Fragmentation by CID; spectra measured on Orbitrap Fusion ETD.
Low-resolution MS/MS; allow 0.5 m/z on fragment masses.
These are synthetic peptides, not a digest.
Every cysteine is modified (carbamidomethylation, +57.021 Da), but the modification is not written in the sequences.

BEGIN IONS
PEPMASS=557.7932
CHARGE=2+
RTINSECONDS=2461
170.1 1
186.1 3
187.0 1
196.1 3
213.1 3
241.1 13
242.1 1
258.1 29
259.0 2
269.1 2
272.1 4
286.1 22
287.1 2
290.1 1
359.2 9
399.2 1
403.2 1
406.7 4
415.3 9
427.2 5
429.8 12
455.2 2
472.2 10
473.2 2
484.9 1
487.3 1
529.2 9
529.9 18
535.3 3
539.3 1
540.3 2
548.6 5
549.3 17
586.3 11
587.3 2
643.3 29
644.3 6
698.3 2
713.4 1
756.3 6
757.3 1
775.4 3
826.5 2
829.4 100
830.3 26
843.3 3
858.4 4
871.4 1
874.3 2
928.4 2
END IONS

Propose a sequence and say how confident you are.
WVWGGGLSPR
Match confidence: 99%

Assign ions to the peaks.
258.1 a2, 269.1 b2-NH3, 272.1 y2, 286.1 b2, 359.2 y3, 415.3 y8(2+), 472.2 b3 or y4, 529.2 b4 or y5, 586.3 y6, 587.3 y6 M+1, 643.3 y7, 644.3 y7 M+1, 756.3 b7, 757.3 b7 M+1, 829.4 y8, 830.3 y8 M+1, 843.3 b8

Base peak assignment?
The peak at m/z 829.4 belongs to y8, i.e. the last 8 residues (WGGGLSPR), charge 1+.

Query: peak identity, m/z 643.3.
The signal at m/z 643.3 is annotated y7: the last 7 residues (GGGLSPR), charge 1+.